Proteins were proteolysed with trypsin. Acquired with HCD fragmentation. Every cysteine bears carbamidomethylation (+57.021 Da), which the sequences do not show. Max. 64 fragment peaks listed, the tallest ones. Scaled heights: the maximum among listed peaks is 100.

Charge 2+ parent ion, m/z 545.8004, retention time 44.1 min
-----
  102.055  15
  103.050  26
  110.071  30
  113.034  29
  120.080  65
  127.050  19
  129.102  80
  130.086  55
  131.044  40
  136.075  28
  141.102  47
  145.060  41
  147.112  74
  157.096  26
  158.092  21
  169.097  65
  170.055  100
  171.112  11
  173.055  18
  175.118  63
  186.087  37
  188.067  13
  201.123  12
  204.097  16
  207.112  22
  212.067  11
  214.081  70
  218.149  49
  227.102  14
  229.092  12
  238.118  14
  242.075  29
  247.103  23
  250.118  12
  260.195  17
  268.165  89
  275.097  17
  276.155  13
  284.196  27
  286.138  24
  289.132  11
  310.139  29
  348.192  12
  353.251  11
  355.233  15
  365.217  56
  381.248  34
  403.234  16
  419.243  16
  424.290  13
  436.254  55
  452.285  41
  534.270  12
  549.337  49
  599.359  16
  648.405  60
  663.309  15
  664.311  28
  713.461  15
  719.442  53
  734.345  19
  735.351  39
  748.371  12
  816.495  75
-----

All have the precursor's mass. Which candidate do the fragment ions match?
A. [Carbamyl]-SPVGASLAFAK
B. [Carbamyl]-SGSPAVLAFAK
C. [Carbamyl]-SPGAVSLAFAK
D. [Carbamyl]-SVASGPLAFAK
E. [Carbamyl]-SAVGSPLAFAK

B, peptide [Carbamyl]-SGSPAVLAFAK.

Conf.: 99%
Fragment ions: a1+ 103.050, imm F 120.080, int(GS-H2O) 127.050, y1-H2O+ 129.102, y1-NH3+ 130.086, b1+ 131.044, int(PA-CO) 141.102, int(GS) 145.060, y1+ 147.112, int(PA) 169.097, b2-H2O+ 170.055, int(AV) 171.112, b2+ 188.067, y2-NH3+ 201.123, y2+ 218.149, a3+ 247.103, int(PAV) 268.165, b3+ 275.097, int(AVL) 284.196, y3-NH3+ 348.192, int(AVLA) 355.233, y3+ 365.217, int(PAVL) 381.248, int(LAFA) 403.234, y4+ 436.254, int(PAVLA) 452.285, y5+ 549.337, y6+ 648.405, y7+ 719.442, y8+ 816.495